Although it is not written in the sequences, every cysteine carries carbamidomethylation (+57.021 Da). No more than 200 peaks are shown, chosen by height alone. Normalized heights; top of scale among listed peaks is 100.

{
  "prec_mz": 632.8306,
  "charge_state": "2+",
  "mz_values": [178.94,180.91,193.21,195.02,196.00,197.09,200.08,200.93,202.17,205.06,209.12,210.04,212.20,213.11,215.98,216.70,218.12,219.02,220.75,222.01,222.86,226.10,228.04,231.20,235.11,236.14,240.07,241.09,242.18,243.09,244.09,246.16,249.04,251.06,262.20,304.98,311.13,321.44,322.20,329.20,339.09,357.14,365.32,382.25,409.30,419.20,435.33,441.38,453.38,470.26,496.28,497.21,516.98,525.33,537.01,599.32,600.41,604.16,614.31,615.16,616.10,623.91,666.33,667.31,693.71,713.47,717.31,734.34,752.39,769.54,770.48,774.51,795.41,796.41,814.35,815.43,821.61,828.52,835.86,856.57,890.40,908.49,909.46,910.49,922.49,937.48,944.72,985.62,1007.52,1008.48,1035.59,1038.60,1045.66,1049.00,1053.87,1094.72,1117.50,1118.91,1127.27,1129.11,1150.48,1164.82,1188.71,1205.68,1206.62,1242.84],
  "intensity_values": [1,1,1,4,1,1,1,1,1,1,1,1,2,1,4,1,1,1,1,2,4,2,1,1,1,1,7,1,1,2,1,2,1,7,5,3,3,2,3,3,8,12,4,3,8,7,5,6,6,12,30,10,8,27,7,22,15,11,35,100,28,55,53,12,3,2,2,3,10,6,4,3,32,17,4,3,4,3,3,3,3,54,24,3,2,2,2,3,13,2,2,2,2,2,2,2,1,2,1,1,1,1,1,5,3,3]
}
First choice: (+42.01)-QSVLEGLSFSR - probable, 90%
Modified residues: acetylation on the N-terminus; Formula: C55H89N15O19; Theoretical neutral mass: 1263.6459 Da; Precursor error: +0.6 ppm; Explained intensity: 53%; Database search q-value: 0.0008; Species: Homo sapiens; Residues whose order the peaks leave open: G6-L7, S10-R11
Marked peaks: 240.07: b2-H2O; 262.20: y2; 329.20: a3; 339.09: b3-H2O; 357.14: b3; 409.30: y3; 453.38: b4-NH3; 470.26: b4; 496.28: y4; 497.21: y4 13C; 599.32: b5; 623.91: p-H2O^2; 666.33: y6; 667.31: y6 13C; 752.39: b7-NH3; 769.54: b7; 770.48: b7 13C; 795.41: y7; 796.41: y7 13C; 828.52: a8; 856.57: b8; 890.40: y8-H2O; 908.49: y8; 909.46: y8 13C; 985.62: b9-H2O; 1007.52: y9; 1008.48: y9 13C; 1094.72: y10

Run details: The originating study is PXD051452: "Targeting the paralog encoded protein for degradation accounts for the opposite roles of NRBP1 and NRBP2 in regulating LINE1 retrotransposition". The material is from Homo sapiens. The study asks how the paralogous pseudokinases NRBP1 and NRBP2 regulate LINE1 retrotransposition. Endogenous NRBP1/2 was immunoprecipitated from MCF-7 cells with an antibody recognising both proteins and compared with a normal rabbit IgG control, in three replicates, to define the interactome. Conditions of this sample: strain: MCF-7; material: cells; extract: immunoprecipitate, in-gel trypsin digest. Cleavage enzyme: trypsin. Fragments were measured at unit resolution, so match them within 0.5 m/z.